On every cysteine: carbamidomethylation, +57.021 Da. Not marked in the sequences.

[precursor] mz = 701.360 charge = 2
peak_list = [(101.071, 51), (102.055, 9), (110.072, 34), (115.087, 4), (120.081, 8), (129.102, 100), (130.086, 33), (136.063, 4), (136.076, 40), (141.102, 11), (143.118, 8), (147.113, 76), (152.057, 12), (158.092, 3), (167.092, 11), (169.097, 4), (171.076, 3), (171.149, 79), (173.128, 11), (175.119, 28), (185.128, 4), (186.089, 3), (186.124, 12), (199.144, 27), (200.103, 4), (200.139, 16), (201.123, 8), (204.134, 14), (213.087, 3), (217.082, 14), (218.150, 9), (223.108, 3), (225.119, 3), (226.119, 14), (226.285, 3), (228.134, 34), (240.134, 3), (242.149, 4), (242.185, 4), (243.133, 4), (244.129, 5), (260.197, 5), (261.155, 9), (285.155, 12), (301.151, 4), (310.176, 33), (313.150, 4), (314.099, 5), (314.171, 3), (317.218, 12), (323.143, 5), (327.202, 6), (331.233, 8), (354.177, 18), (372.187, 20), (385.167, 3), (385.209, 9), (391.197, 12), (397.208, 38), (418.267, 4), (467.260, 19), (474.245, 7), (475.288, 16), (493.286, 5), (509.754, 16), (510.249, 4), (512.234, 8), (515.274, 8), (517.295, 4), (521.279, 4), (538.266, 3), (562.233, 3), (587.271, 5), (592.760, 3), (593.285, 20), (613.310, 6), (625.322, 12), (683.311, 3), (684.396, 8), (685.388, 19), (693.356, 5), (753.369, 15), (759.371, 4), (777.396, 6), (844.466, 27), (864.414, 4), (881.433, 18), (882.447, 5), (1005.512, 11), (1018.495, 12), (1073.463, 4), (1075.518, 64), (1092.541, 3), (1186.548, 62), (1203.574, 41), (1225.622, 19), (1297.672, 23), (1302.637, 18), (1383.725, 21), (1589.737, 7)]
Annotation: 147.113 -> y1+ | 310.176 -> y2+ | 397.208 -> y3+ | 512.234 -> y4+ | 625.322 -> y5+ | 753.369 -> y6+ | 881.433 -> y7+ | 1018.495 -> y8+ | 509.754 -> y8++ | 1075.518 -> y9+ | 538.266 -> y9++ | 1203.574 -> y10+ | 1302.637 -> y11+ | 199.144 -> b2+ | 327.202 -> b3+ | 521.279 -> b5+ | 777.396 -> b7+ | 1005.512 -> b9+ | 1092.541 -> b10+ | 129.102 -> y1-H2O+ | 130.086 -> y1-NH3+ | 864.414 -> y7-NH3+ | 1186.548 -> y10-NH3+ | 593.285 -> y10-H2O++ | 171.149 -> a2+ | 493.286 -> a5+ | 158.092 -> internal-QG-CO | 186.089 -> internal-QG | 200.139 -> internal-VQ-CO | 228.134 -> internal-VQ | 242.149 -> internal-QL | 285.155 -> internal-VQG | 101.071 -> imm. Q | 110.072 -> imm. H | 136.076 -> imm. Y
Suggested sequence: VVQGHQQLDSYK
Assignment confidence: almost certain, 99%
Mods: none; Backbone bonds with an ion: 11 of 11; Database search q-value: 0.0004; Protein's organism: Mus musculus; Observed mass: 1400.705 Da

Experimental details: The sample was obtained from Mus musculus. Experimental condition: strain: NOD; material: pancreatic islets. Proteolytic enzyme: trypsin. Data were collected on timsTOF. Fragment peaks have been charge-reduced to 1+ wherever their charge could be determined.